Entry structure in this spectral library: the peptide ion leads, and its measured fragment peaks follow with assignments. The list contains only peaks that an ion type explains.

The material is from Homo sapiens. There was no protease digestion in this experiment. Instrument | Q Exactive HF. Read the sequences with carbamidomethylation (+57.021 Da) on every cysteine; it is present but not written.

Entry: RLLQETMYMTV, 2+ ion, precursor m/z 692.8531
101.0716	9	imm Q
104.0535	26	imm M
118.0869	8	y1
136.0762	48	imm Y
201.1239	23	y2-18
205.1000	7	internal TM-28
219.1345	43	y2
233.0958	14	internal TM
332.1642	8	y3-18
741.4263	18	b6
844.4709	15	a7
854.4593	8	b7-18
872.4672	81	b7
1007.5388	34	a8
1035.5304	100	b8
1138.5769	39	a9
1166.5718	73	b9
ID confidence: 0.99

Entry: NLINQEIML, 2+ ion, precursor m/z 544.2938
86.0971	100	imm L/I
104.0534	82	imm M
132.1023	41	y1
200.1395	25	a2
228.1347	20	b2
263.1427	35	y2
341.2191	22	b3
372.1518	25	internal NQE
485.2370	11	internal INQE
695.3370	12	b6-17
712.3650	45	b6
ID confidence: 0.99